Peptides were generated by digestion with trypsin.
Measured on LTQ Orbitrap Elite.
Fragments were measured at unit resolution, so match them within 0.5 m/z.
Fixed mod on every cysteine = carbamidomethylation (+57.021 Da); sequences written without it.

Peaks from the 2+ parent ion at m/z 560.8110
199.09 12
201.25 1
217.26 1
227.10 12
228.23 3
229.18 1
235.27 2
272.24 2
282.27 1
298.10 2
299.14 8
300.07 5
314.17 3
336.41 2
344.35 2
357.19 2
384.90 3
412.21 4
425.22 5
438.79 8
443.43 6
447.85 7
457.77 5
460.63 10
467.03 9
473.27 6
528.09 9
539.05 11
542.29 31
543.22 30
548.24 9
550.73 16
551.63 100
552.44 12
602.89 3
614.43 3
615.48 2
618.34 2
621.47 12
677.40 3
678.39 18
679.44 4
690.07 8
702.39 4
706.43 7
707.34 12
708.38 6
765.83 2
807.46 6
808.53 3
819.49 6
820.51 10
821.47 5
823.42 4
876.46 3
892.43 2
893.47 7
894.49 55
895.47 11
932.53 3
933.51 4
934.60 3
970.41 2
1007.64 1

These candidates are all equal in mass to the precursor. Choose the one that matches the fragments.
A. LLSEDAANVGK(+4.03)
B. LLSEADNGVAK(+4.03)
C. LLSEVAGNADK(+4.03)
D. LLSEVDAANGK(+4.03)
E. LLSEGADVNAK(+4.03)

The peptide is LLSEGADVNAK(+4.03) (E).

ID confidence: 99%
Fragment annotation: 199.09 a(2) | 227.10 b(2) | 314.17 b(3) | 336.41 y(3) | 425.22 b(4)-H2O | 438.79 y(9)-H2O^2 | 443.43 b(4) | 447.85 y(9)^2 | 551.63 precursor-H2O^2 | 621.47 y(6) | 678.39 y(7) | 679.44 y(7) 13C | 807.46 y(8) | 808.53 y(8) 13C | 876.46 y(9)-H2O | 894.49 y(9) | 895.47 y(9) 13C